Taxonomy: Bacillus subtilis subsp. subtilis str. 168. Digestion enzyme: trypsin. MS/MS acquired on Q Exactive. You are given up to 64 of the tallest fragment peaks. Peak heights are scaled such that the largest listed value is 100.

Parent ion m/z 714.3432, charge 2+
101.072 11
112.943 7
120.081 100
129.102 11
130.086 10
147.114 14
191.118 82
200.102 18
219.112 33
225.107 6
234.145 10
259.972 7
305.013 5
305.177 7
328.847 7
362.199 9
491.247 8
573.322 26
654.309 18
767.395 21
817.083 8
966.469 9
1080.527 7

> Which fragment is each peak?
101.07 = immonium Q, 120.08 = immonium F, 129.10 = y1-H2O, 130.09 = y1-NH3, 147.11 = y1, 191.12 = a2, 200.10 = internal-AQ, 219.11 = b2, 234.15 = y2, 362.20 = y3, 491.25 = y4, 654.31 = y5, 767.40 = y6, 1080.53 = y9

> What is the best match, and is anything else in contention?
AFENAQLYEQSK
Reliability: secure

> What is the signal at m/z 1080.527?
m/z 1080.527 = y9; the last 9 residues (NAQLYEQSK), charge 1+.

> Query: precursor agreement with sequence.
Calculation gives m/z 714.3437, hence an error of -0.7 ppm.